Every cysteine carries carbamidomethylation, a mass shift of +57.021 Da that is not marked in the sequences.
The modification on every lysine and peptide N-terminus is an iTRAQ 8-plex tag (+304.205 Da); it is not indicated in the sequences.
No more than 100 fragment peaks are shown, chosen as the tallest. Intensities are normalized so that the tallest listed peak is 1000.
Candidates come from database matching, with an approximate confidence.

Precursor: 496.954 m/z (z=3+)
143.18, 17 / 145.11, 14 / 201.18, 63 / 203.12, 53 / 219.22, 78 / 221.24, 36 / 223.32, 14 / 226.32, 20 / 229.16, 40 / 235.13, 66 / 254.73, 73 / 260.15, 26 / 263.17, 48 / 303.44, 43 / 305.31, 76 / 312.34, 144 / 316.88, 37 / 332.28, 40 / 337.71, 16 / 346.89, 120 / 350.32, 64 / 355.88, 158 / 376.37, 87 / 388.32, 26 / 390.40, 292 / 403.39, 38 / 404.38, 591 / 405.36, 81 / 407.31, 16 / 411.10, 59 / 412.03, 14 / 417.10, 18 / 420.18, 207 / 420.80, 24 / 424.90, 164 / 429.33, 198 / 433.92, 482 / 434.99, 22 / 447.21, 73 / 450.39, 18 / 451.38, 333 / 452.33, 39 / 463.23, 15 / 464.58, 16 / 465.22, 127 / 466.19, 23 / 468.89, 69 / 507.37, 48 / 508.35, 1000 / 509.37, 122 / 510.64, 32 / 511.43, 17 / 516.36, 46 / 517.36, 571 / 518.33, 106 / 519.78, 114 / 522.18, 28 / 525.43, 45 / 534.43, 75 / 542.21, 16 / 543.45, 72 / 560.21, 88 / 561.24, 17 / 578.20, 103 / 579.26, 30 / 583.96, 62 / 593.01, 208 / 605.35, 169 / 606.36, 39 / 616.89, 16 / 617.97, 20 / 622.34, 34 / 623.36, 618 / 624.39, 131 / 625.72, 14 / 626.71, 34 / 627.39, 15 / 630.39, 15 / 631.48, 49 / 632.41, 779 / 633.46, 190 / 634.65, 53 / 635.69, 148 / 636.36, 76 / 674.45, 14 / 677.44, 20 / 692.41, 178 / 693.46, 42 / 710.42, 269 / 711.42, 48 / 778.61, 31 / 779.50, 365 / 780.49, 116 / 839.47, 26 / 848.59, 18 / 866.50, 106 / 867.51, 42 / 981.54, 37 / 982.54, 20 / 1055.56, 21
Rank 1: VIDFSDGK
ID confidence: high
PTMs: only the fixed ones
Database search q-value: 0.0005
Peak identities: 254.73 (y2++), 312.34 (y3++), 346.89 (y4-H2O++), 355.88 (y4++), 376.37 (a1), 390.40 (b4++), 404.38 (b1), 405.36 (b1 iso1), 424.90 (b5-H2O++), 429.33 (y5++), 433.92 (b5++), 451.38 (y1), 452.33 (y1 iso1), 508.35 (y2), 509.37 (y2 iso1), 517.36 (b2), 518.33 (b2 iso1), 519.78 (b7++), 543.45 (y7++), 605.35 (y3-H2O), 623.36 (y3), 624.39 (y3 iso1), 632.41 (b3), 633.46 (b3 iso1), 692.41 (y4-H2O), 693.46 (y4-H2O iso1), 710.42 (y4), 711.42 (y4 iso1), 779.50 (b4), 780.49 (b4 iso1), 839.47 (y5-H2O), 866.50 (b5), 867.51 (b5 iso1), 981.54 (b6), 982.54 (b6 iso1)

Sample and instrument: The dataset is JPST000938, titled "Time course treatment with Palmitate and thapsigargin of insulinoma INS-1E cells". Source species: Rattus rattus. For digestion, trypsin was used. Spectra were recorded on LTQ Orbitrap Velos using CID fragmentation. Fragment m/z values are accurate only to about 0.5.